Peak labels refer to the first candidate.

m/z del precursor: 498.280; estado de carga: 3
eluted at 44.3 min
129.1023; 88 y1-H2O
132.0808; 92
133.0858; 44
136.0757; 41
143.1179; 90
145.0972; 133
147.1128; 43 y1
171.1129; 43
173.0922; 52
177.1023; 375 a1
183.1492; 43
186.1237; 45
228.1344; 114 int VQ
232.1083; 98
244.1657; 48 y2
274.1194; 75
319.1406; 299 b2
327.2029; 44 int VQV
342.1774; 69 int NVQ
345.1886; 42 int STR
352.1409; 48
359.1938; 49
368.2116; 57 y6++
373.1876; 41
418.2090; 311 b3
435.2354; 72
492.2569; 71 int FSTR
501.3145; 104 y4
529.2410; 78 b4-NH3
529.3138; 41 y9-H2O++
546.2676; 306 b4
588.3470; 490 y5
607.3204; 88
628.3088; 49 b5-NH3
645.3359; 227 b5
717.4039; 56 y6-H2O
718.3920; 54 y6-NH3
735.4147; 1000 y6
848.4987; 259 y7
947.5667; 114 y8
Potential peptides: {"(cam)-FNVQVIFSTRPK": "moderate"}
Observed mass: 1491.818 Da

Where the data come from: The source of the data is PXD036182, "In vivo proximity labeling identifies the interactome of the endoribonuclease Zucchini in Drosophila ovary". Organism of origin: Drosophila melanogaster. TurboID proximity labeling in Drosophila ovaries was used to map the proximal proteome of the piRNA biogenesis endoribonuclease Zucchini (Zuc). Biotinylated peptides from ovaries expressing Zuc-TurboID were compared with a control TurboID construct, here a nuclear export signal (NES) TurboID. Recorded for this sample: material: ovary; genotype: transgenic Zucchini-TurboID; treatment: bait: Zucchini-TurboID; extract: streptavidin-enriched biotinylated peptides. The protease here was trypsin. Fragmentation was carried out by HCD, with Orbitrap Eclipse as the instrument.